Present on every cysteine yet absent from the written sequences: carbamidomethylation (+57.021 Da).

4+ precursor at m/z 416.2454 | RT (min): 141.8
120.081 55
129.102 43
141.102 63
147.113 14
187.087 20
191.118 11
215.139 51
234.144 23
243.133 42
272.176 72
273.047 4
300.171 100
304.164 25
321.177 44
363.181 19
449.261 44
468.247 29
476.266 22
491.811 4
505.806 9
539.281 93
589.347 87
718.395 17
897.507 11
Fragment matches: 539.281: y5, 589.347: b12-NH3++, 120.081: immonium F, 321.177: y3, 449.261: b9++, 129.102: y1-H2O, 468.247: y4, 234.144: y2, 147.113: y1, 897.507: b9, 505.806: b10++
Sequences that fit:
1) GKKVGEALNLLAFSSK, probable, 90%
Monoisotopic mass: 1660.9512 Da | Error: +0.8 ppm | Explained intensity: 50% | Backbone bonds with an ion: 7 of 15 | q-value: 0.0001 | Species: Pseudomonas putida | Stretches of unproven order: G1-N9

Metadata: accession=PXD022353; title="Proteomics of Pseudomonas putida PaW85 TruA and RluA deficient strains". Taxonomy: Pseudomonas putida KT2440. The sample: strain: PaW85 (KT2440 isogenic); material: whole cells; genotype: truA deletion; medium: M9 glucose + casamino acids; time: mid-log phase. Enzyme used for proteolysis: trypsin. MS used: LTQ Orbitrap XL.